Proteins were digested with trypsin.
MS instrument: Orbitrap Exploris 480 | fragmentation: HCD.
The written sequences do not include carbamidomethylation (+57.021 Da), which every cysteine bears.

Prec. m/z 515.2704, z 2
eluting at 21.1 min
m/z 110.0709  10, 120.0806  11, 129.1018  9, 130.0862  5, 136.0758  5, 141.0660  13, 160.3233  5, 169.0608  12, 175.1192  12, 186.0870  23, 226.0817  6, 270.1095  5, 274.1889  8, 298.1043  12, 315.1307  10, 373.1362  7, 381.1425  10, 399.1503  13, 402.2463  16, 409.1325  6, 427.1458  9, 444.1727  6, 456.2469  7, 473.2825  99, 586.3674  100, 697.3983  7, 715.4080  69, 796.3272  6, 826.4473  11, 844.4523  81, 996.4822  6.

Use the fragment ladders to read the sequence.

Charge 2+ and m/z 515.2704 put the neutral mass of the precursor at 1028.526 Da.

y ladder from the C-terminus, baseline water + proton = 19.018:
y1 175.1192: +156.1014 = R
y2 274.1889: +99.0697 = V
y3 402.2463: +128.0574 = Q
y4 473.2825: +71.0362 = A
y5 586.3674: +113.0849 = L/I
y6 715.4080: +129.0406 = E
y7 844.4523: +129.0443 = E
Delta mass, final y ion to intact peptide (MH+): 185.08 = a gap that may be A + N, or G + Q (this step gives no order)

With a proton (1.007) as the starting point, the b ladder from the N-terminus reads:
b2 186.0870: +185.0797 = a gap that may be A + N, or G + Q (this step gives no order)
b3 315.1307: +129.0437 = E
b4 444.1727: +129.0420 = E

Putting the steps together: (185.0797 Da)EELAQVR. This is not a full sequence. L is written for L/I.

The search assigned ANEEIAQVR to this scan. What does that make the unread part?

Gap 185.0797 -> AN (185.080)
Its calculated mass is 1028.525 Da, and the precursor gives 1028.526.

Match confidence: firm, 99%
Marked peaks: {"b2-NH3": 169.0608, "y1": 175.1192, "b2": 186.0870, "y2": 274.1889, "b3-NH3": 298.1043, "b3": 315.1307, "int NEE": 373.1362, "y3": 402.2463, "b4-NH3": 427.1458, "b4": 444.1727, "y4": 473.2825, "y5": 586.3674, "y6-H2O": 697.3983, "y6": 715.4080, "y7-H2O": 826.4473, "y7": 844.4523}